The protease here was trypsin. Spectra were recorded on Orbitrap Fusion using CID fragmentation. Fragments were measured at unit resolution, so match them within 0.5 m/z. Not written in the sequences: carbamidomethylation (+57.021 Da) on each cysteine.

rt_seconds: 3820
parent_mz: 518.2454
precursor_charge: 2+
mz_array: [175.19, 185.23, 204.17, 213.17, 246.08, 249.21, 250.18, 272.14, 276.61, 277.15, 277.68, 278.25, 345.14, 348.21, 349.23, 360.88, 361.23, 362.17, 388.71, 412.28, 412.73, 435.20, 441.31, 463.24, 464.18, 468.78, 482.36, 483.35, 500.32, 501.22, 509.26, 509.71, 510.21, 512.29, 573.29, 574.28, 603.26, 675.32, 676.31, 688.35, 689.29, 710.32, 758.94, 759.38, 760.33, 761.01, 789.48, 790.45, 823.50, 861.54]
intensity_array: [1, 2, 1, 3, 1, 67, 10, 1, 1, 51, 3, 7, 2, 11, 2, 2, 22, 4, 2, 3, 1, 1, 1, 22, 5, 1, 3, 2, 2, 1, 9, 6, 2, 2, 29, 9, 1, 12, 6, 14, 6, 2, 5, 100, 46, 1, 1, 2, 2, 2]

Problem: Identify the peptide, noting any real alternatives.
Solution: YIADPDWR (confident, 99%)

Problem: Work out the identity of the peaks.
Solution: 175.19 (y1) | 361.23 (y2) | 573.29 (y4) | 688.35 (y5) | 759.38 (y6) | 277.15 (b2) | 348.21 (b3) | 463.24 (b4) | 675.32 (b6) | 249.21 (a2) | 509.26 (parent-H2O 2+) | 362.17 (y2 isotope) | 464.18 (b4 isotope) | 574.28 (y4 isotope) | 676.31 (b6 isotope) | 689.29 (y5 isotope) | 760.33 (y6 isotope)